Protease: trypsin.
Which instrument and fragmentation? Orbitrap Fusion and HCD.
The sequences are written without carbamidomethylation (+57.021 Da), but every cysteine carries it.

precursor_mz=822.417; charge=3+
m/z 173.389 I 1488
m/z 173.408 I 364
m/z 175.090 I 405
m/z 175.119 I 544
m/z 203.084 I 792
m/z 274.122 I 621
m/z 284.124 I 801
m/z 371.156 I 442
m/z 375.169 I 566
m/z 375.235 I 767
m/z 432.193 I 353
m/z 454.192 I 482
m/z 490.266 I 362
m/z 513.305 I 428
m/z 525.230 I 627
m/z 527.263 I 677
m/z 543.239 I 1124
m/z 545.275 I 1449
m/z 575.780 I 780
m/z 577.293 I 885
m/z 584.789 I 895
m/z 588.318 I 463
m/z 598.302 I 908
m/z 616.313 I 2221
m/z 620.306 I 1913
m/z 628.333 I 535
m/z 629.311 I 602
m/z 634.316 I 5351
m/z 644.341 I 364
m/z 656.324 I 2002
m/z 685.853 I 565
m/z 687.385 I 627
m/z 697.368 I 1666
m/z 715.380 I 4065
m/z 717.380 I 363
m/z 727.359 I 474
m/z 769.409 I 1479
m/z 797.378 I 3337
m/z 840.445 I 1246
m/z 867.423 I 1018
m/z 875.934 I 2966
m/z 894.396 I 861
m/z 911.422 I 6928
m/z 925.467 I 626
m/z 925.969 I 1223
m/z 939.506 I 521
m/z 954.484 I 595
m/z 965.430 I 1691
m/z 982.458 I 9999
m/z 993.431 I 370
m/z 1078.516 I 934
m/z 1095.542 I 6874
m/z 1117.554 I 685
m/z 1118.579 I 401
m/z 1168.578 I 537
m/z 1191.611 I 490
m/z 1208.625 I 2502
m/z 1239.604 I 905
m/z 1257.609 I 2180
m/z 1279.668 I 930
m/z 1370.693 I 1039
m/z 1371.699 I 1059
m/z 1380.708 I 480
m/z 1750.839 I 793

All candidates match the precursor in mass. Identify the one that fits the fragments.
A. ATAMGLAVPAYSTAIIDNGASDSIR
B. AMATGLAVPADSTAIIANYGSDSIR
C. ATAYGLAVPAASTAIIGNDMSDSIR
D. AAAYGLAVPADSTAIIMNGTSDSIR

(B)
Matched b and y ions by option: 12 for A, 23 for B, 4 for C and 5 for D.

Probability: 99%
Peak identities: a2 (175.090) | y1 (175.119) | b2 (203.084) | b3 (274.122) | internal PAD (284.124) | internal PADS (371.156) | b4 (375.169) | y3 (375.235) | b5 (432.193) | y4 (490.266) | b6-18 (527.263) | internal PADSTA (543.239) | b6 (545.275) | y5 (577.293) | a7 (588.318) | b7-18 (598.302) | b7 (616.313) | y6 (634.316) | a8 (687.385) | b8-18 (697.368) | b8 (715.380) | y7 (797.378) | y17-17(2+) (867.423) | y17(2+) (875.934) | y8-17 (894.396) | y8 (911.422) | y18(2+) (925.467) | y18(2+) iso1 (925.969) | y9-17 (965.430) | y9 (982.458) | y10-17 (1078.516) | y10 (1095.542) | y11 (1208.625) | b14-18 (1239.604) | b14 (1257.609) | y12 (1279.668) | b15 (1370.693) | b15 iso1 (1371.699) | y13 (1380.708)